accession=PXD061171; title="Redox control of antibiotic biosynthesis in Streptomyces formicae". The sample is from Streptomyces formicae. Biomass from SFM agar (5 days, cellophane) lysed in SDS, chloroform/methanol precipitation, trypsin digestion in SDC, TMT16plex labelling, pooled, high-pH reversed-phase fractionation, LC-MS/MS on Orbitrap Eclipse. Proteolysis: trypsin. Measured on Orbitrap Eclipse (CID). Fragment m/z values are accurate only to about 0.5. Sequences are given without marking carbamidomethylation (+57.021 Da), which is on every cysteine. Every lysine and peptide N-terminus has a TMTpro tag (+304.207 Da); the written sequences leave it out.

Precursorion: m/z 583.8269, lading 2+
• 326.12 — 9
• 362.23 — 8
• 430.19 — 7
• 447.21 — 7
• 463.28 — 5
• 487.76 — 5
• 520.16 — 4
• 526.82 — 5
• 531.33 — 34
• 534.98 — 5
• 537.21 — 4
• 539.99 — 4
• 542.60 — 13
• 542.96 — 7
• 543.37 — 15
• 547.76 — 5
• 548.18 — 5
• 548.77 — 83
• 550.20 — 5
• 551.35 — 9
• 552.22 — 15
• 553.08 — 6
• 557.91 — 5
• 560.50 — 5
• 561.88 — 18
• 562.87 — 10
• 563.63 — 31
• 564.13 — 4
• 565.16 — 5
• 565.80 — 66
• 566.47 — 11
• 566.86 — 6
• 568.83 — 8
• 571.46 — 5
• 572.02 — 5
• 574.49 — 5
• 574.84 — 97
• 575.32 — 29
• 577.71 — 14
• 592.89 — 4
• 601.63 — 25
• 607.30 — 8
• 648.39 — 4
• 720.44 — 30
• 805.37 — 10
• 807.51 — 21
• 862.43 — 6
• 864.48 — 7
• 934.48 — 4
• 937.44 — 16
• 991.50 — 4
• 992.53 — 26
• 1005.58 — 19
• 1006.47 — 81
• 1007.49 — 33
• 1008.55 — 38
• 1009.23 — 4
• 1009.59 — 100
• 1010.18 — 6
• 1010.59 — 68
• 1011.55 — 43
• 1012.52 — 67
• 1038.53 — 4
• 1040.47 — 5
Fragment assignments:
y4	447.21
y8	805.37
b1	362.23
b2	463.28
b3	550.20
b4	607.30
b5	720.44
b6	807.51
b7	864.48
b8	992.53
y4-NH3	430.19
y5-NH3	543.37
prec-H2O++	574.84
Top candidate: GTSGLSGQR
Assignment confidence: 99%
Not ruled out: none
PTMs: only the fixed ones
Calculated mass: 1165.6376 Da
Explained intensity: 20%
Backbone bonds with an ion: 8 of 8
Protein match: Multimodular transpeptidase-transglycosylase (KY5_3031, A0A291Q8L8)
Position in protein: 314-322